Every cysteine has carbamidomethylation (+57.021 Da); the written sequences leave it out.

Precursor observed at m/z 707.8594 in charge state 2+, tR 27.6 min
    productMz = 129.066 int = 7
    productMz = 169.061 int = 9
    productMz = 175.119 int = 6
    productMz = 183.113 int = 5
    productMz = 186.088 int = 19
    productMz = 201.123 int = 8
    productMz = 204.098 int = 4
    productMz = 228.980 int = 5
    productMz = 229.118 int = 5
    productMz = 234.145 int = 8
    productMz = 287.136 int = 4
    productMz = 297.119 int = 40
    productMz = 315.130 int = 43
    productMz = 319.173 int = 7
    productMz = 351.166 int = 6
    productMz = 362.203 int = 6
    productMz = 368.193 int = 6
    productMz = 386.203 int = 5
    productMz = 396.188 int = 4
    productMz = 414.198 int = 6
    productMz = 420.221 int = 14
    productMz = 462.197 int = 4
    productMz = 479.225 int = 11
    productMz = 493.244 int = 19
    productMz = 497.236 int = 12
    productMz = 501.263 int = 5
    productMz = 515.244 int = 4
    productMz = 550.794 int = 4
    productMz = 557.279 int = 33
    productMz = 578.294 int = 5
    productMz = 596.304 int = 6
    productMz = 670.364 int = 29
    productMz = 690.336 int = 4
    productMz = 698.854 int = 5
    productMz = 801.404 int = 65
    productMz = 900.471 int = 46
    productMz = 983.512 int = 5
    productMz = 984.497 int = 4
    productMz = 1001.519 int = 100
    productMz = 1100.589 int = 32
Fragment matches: -
Sequence: not identified
Measured neutral mass: 1413.704 Da

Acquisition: The sample: organism: Metallosphaera javensis; material: whole cells; treatment: none (host monoculture). Cleavage enzyme: trypsin. The instrument was Orbitrap Exploris 480, and the fragmentation method was HCD.